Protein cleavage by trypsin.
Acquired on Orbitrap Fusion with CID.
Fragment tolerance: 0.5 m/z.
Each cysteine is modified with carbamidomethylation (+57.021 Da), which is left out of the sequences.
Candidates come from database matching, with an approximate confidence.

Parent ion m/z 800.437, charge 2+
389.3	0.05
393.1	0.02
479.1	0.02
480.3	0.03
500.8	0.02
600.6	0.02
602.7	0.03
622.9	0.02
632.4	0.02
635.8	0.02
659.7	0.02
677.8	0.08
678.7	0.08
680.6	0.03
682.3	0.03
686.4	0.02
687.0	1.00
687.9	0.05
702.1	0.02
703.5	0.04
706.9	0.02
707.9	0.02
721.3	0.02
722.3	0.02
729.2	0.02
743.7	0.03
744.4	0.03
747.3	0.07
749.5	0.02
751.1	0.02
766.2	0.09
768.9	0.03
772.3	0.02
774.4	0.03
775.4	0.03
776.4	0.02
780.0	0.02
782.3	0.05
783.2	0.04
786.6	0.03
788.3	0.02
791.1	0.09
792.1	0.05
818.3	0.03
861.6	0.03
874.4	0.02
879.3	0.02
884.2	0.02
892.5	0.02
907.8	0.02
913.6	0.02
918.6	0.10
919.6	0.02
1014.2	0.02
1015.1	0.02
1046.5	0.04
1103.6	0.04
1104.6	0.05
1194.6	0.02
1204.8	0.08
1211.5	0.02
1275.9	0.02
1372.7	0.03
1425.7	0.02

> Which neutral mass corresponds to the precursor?
1598.859 Da. Working: subtract the proton mass 1.00728 from the m/z, then multiply by 2.

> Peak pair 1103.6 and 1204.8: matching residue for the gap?
Taking the difference yields 101.2, in agreement with threonine (T), residue mass 101.0.

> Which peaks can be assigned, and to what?
y3 (389.3) | y6 (703.5) | y7 (774.4) | y8 (861.6) | y9 (918.6) | y10 (1046.5) | y11 (1103.6) | y12 (1204.8) | y14 (1372.7) | y14++ (687.0) | b7 (682.3) | b13 (1211.5) | b15 (1425.7) | b5-H2O (479.1) | b5-NH3 (480.3) | b8-H2O (721.3) | b13-NH3 (1194.6) | prec-H2O++ (791.1) | y9 13C (919.6)

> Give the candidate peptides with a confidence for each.
LNPATGQGSATNVTLR (99%)

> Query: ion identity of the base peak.
m/z 687.0 = y14++; the last 14 residues (PATGQGSATNVTLR), charge 2+.

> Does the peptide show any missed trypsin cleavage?
Missed sites: 0.